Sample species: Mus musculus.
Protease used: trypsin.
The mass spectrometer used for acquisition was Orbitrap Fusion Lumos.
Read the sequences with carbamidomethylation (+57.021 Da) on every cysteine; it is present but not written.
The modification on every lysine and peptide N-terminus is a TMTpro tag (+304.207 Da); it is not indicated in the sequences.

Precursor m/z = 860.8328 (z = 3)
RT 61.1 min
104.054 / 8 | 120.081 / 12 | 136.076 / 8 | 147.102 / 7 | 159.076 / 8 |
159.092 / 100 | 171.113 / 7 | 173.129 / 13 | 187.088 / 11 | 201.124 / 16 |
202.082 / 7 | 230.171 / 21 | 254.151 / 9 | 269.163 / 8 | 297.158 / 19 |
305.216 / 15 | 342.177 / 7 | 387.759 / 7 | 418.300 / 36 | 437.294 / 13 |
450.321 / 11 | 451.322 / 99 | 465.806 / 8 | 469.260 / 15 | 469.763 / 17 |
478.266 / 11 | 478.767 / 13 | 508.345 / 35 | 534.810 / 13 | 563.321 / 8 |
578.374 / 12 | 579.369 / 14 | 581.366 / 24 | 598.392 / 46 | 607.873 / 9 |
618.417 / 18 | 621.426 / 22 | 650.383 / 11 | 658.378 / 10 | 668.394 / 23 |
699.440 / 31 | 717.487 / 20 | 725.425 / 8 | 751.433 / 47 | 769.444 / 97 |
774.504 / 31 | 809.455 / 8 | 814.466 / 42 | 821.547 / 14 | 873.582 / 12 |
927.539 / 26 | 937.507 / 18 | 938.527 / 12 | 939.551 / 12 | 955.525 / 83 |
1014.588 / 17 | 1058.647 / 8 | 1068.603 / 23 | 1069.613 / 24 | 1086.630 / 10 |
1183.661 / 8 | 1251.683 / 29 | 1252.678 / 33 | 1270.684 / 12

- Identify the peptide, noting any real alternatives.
    LYSTWIGGSILASLDTFK, 0.90

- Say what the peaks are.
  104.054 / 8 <?> | 120.081 / 12 <immonium F> | 136.076 / 8 <immonium Y> | 147.102 / 7 <?> | 159.076 / 8 <internal-AS> |
159.092 / 100 <immonium W> | 171.113 / 7 <internal-IG> | 173.129 / 13 <internal-SI-CO> | 187.088 / 11 <?> | 201.124 / 16 <internal-SI> |
202.082 / 7 <internal-GGS> | 230.171 / 21 <?> | 254.151 / 9 <?> | 269.163 / 8 <?> | 297.158 / 19 <?> |
305.216 / 15 <cleaved tag> | 342.177 / 7 <?> | 387.759 / 7 <?> | 418.300 / 36 <b1> | 437.294 / 13 <?> |
450.321 / 11 <?> | 451.322 / 99 <y1> | 465.806 / 8 <?> | 469.260 / 15 <?> | 469.763 / 17 <?> |
478.266 / 11 <?> | 478.767 / 13 <?> | 508.345 / 35 <?> | 534.810 / 13 <?> | 563.321 / 8 <?> |
578.374 / 12 <?> | 579.369 / 14 <?> | 581.366 / 24 <b2> | 598.392 / 46 <y2> | 607.873 / 9 <?> |
618.417 / 18 <?> | 621.426 / 22 <?> | 650.383 / 11 <b3-H2O> | 658.378 / 10 <?> | 668.394 / 23 <b3> |
699.440 / 31 <y3> | 717.487 / 20 <?> | 725.425 / 8 <?> | 751.433 / 47 <b4-H2O> | 769.444 / 97 <b4> |
774.504 / 31 <?> | 809.455 / 8 <?> | 814.466 / 42 <y4> | 821.547 / 14 <?> | 873.582 / 12 <?> |
927.539 / 26 <y5> | 937.507 / 18 <b5-H2O> | 938.527 / 12 <?> | 939.551 / 12 <?> | 955.525 / 83 <b5> |
1014.588 / 17 <y6> | 1058.647 / 8 <?> | 1068.603 / 23 <b6> | 1069.613 / 24 <b6 isotope> | 1086.630 / 10 <?> |
1183.661 / 8 <?> | 1251.683 / 29 <b9-H2O> | 1252.678 / 33 <b9-H2O isotope> | 1270.684 / 12 <?>
Apparently also in the isolation window: ITVVGVGQVGMACAISILGK, 3+, precursor 861.18. Ions: 508.345 -> y2; 618.417 -> b3; 621.426 -> y3; 717.487 -> b4; 774.504 -> b5; 821.547 -> y5; 873.582 -> b6